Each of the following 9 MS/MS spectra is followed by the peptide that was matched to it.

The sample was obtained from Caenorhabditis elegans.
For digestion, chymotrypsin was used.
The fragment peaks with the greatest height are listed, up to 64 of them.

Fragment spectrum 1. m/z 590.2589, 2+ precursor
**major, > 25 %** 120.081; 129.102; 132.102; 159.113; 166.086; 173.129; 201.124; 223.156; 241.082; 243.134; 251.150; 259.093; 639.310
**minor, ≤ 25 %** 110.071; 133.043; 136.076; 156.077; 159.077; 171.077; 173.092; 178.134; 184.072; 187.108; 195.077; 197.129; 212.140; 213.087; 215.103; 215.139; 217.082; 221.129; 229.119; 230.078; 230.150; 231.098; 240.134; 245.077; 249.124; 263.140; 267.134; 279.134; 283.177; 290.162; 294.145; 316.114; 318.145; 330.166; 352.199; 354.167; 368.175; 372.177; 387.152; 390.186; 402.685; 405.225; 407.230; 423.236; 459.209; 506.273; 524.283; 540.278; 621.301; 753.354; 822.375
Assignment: HLTATDNC(cam)TF (confident, 99%)
PTMs: carbamidomethylation on C8
Monoisotopic mass: 1178.5026 Da
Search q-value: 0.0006
Order taken from the database: H1-L2
Fragment assignments: 251.150: b2, 166.086: y1, 223.156: a2, 639.310: b6, 120.081: immonium F, 110.071: immonium H, 423.236: b4, 267.134: y2, 753.354: b7, 352.199: b3, 524.283: b5, 506.273: b5-H2O, 133.043: immonium C(cam), 621.301: b6-H2O, 405.225: b4-H2O, 249.124: y2-H2O, 368.175: b7-H2O++

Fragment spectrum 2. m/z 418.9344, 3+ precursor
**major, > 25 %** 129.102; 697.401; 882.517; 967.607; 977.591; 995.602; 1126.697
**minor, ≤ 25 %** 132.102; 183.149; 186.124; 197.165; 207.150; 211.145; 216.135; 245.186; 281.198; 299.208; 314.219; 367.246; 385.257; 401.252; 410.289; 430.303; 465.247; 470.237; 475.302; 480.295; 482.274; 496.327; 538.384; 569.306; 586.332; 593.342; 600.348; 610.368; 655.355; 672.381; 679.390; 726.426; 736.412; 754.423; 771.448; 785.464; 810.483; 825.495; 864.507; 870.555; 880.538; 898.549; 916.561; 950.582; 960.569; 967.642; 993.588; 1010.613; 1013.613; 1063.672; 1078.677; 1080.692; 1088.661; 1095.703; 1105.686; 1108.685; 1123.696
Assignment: KPIRDSKGKIL (confident, 99%)
PTMs: none
Monoisotopic mass: 1253.7820 Da
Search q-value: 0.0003
Order taken from the database: P2-I3, R4-D5
Fragment assignments: 882.517: b8, 697.401: b6, 1126.697: y10, 482.274: internal PIRD, 132.102: y1, 245.186: y2, 1108.685: y10-H2O, 864.507: b8-H2O, 1010.613: b9, 610.368: b5, 898.549: y8-H2O, 993.588: b9-NH3, 367.246: internal PIR, 1105.686: b10-H2O, 569.306: internal PIRDS, 299.208: internal GKI, 825.495: b7, 1095.703: a10, 430.303: y4, 916.561: y8, 401.252: internal SKGK, 593.342: b5-NH3, 1123.696: b10, 679.390: b6-H2O, 314.219: internal KGK

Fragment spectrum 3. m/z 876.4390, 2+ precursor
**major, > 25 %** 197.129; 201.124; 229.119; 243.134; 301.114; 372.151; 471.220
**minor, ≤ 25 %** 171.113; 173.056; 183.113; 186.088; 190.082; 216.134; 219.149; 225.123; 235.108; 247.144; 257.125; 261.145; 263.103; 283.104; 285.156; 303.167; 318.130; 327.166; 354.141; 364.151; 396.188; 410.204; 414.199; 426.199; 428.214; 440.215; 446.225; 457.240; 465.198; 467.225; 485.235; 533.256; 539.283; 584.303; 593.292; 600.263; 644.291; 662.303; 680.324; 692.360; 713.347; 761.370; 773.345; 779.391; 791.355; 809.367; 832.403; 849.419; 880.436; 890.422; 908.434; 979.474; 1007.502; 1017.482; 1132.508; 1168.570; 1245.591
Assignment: IDGQAVESKTTDFVEL (probable, 90%)
PTMs: none
Monoisotopic mass: 1750.8625 Da
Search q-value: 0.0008
Order taken from the database: I1-D2, G3-Q4, S8-D12, F13-V14, E15-L16
Fragment assignments: 243.134: y2-H2O, 229.119: b2, 372.151: internal DGQA, 301.114: internal DGQ, 201.124: a2, 257.125: internal GQA, 485.235: b5, 1245.591: b12, 414.199: b4, 465.198: internal TTDF, 584.303: b6, 318.130: internal TTD, 396.188: b4-H2O, 261.145: y2, 446.225: internal ESKT, 364.151: internal TDF, 457.240: a5, 467.225: b5-H2O, 713.347: b7, 428.214: internal QAVE, 1168.570: y10

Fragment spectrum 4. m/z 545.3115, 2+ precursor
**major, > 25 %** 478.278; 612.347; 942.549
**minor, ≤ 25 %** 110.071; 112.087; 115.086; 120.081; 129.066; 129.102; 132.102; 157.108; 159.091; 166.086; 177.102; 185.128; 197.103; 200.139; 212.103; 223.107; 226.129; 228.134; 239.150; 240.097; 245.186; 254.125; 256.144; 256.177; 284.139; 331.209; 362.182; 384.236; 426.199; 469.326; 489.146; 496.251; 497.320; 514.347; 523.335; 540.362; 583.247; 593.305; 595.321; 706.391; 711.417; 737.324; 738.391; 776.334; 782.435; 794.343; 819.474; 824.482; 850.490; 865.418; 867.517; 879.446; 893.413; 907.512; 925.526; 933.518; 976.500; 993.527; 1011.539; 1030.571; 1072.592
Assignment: RNILDVRGF (confident, 99%)
PTMs: none
Monoisotopic mass: 1088.6091 Da
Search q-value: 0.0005
Order taken from the database: none
Fragment assignments: 612.347: b5, 478.278: y4, 595.321: b5-NH3, 223.107: y2, 166.086: y1, 933.518: y8, 867.517: b7, 362.182: y3-NH3, 120.081: immonium F, 711.417: b6, 497.320: b4, 819.474: y7, 850.490: b7-NH3, 706.391: y6, 254.125: b2-NH3, 228.134: internal NI, 256.177: internal VR, 200.139: internal NI-CO, 593.305: y5, 112.087: immonium R-NH3, 384.236: b3, 469.326: a4, 907.512: b8-NH3

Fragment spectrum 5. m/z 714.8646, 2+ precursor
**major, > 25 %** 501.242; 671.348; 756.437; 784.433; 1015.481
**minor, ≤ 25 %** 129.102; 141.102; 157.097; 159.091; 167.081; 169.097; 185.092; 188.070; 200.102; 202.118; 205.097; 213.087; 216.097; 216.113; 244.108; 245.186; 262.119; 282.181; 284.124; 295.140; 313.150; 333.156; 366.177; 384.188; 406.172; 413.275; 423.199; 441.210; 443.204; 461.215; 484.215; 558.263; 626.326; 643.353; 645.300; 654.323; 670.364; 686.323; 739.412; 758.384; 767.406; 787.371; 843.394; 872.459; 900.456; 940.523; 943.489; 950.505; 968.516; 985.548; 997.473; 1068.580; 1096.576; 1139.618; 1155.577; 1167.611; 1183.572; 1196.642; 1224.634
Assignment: RQTDGIIPSQAGW (confident, 99%)
PTMs: none
Monoisotopic mass: 1427.7157 Da
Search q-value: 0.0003
Order taken from the database: R1-D4, P8-S9
Fragment assignments: 784.433: b7, 756.437: a7, 671.348: b6, 501.242: b4, 645.300: y6, 643.353: a6, 313.150: internal PSQ, 262.119: y2, 295.140: internal PSQ-H2O, 205.097: y1, 1139.618: a11, 384.188: internal PSQA, 1096.576: b10, 1068.580: a10, 1224.634: b12, 1167.611: b11, 968.516: b9, 159.091: immonium W, 558.263: b5, 185.092: internal PS, 333.156: y3, 441.210: internal PSQAG, 200.102: internal QA, 950.505: b9-H2O, 1196.642: a12, 767.406: b7-NH3, 244.108: y2-H2O, 167.081: internal PS-H2O, 461.215: y4, 758.384: y7, 654.323: b6-NH3, 216.097: internal SQ, 484.215: b4-NH3, 443.204: y4-H2O, 940.523: a9, 157.097: internal PS-CO

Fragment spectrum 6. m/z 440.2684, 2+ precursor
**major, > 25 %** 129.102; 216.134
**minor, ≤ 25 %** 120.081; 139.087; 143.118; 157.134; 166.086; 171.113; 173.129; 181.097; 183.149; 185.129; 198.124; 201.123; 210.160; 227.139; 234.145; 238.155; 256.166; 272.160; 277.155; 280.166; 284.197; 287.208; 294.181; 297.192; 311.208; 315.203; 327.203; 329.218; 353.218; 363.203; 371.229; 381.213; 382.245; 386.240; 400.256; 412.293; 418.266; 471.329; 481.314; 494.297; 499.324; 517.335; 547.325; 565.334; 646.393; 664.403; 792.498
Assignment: SKVAISKF (confident, 99%)
PTMs: none
Monoisotopic mass: 878.5226 Da
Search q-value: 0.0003
Order taken from the database: none
Fragment assignments: 216.134: b2, 381.213: y3, 294.181: y2, 198.124: b2-H2O, 171.113: internal VA, 315.203: b3, 297.192: b3-H2O, 120.081: immonium F, 565.334: y5, 166.086: y1, 386.240: b4, 664.403: y6, 494.297: y4, 371.229: internal VAIS, 499.324: b5, 284.197: internal VAI, 201.123: internal IS, 173.129: internal IS-CO, 329.218: internal ISK, 272.160: internal AIS, 277.155: y2-NH3, 185.129: internal AI, 363.203: y3-H2O, 157.134: internal AI-CO, 400.256: internal AISK, 471.329: a5, 287.208: a3, 143.118: internal VA-CO, 311.208: internal ISK-H2O, 412.293: internal KVAI, 646.393: y6-H2O, 792.498: y7, 547.325: y5-H2O, 481.314: b5-H2O

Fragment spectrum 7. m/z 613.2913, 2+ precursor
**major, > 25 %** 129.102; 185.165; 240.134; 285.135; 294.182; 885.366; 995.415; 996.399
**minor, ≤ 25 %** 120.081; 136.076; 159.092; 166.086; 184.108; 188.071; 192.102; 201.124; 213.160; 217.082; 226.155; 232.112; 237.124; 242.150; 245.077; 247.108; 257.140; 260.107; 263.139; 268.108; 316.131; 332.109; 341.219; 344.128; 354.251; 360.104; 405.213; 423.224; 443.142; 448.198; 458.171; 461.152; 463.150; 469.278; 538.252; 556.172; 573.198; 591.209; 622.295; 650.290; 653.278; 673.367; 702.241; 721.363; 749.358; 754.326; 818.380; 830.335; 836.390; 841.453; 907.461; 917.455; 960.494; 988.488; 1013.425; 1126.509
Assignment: VIQMTDDEKF (confident, 99%)
PTMs: none
Monoisotopic mass: 1224.5696 Da
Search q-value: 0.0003
Order taken from the database: none
Fragment assignments: 185.165: a2, 996.399: y8-NH3, 294.182: y2, 885.366: y7, 995.415: y8-H2O, 213.160: b2, 754.326: y6, 332.109: internal TDD, 166.086: y1, 461.152: internal TDDE, 120.081: immonium F, 341.219: b3, 423.224: y3, 1013.425: y8, 653.278: y5, 538.252: y4, 242.150: internal IQ, 405.213: y3-H2O, 245.077: internal DE, 217.082: internal TD, 463.150: internal MTDD, 260.107: internal QM, 1126.509: y9, 360.104: internal DDE, 232.112: internal QM-CO

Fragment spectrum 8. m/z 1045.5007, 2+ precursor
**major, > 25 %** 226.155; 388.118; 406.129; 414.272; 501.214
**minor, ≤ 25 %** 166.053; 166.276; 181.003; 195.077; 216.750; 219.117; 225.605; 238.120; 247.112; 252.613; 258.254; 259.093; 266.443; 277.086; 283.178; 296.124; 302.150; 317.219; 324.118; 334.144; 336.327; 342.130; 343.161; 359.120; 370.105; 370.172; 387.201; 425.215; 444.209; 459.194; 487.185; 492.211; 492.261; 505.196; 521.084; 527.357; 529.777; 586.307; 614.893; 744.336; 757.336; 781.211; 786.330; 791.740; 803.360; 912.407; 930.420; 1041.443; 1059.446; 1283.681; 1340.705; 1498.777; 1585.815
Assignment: EEM(ox)VSGTGGLDENVELPKGL (probable, 90%)
PTMs: oxidation on M3
Monoisotopic mass: 2088.9885 Da
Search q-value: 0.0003
Order taken from the database: G6-T7, G9-E15, K18-L20
Fragment assignments: 388.118: b3-H2O, 414.272: y4, 226.155: internal PK, 406.129: b3, 317.219: y3, 1585.815: y16, 342.130: b3-CH4SO, 527.357: y5, 259.093: b2, 219.117: internal M(ox)V-CO, 1498.777: y15, 343.161: internal ENV, 1340.705: y13, 1283.681: y12, 334.144: internal M(ox)VS, 487.185: b4-H2O, 505.196: b4, 277.086: internal EM(ox), 247.112: internal M(ox)V, 283.178: internal PKG, 359.120: internal DEN

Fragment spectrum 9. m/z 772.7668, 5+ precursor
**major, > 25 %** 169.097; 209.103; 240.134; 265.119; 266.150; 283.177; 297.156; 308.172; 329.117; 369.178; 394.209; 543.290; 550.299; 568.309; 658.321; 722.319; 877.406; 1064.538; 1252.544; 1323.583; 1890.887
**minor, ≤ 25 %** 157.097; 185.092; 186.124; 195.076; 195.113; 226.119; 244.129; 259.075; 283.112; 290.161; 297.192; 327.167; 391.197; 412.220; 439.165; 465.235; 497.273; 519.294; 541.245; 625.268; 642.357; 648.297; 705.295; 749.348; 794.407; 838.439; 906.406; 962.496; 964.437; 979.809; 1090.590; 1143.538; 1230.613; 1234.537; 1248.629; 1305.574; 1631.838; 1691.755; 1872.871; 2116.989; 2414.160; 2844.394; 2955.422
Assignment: KDFKDDGASSGGSAPAAEKAPEPAKPAASSQPSPPAQM(ox)Y (probable, 90%)
PTMs: oxidation on M38
Monoisotopic mass: 3858.8007 Da
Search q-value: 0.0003
Order taken from the database: K1-D2, G7-A8, S10-S13, P15-E18, K19-A20, P23-Q31, P32-S33, P35-Q37, M38-Y39
Fragment assignments: 722.319: y6, 658.321: y6-CH4SO, 394.209: internal PPAQ, 1323.583: b14, 329.117: y2, 266.150: internal PPA, 265.119: y2-CH4SO, 240.134: internal APA, 1890.887: b20, 1252.544: b13, 877.406: b8, 369.178: internal PAAE, 568.309: internal PAAEKA, 297.156: internal PAQ, 1872.871: y18, 1691.755: b18, 297.192: internal KAP, 749.348: b6, 2116.989: b22, 1305.574: b14-H2O, 1234.537: b13-H2O, 541.245: internal PPAQM(ox), 964.437: b9, 439.165: y3-H2O, 497.273: internal PAAEK, 391.197: b3, 327.167: internal SAPA, 244.129: b2, 625.268: y5, 226.119: b2-H2O, 906.406: y8, 519.294: b4, 705.295: y6-NH3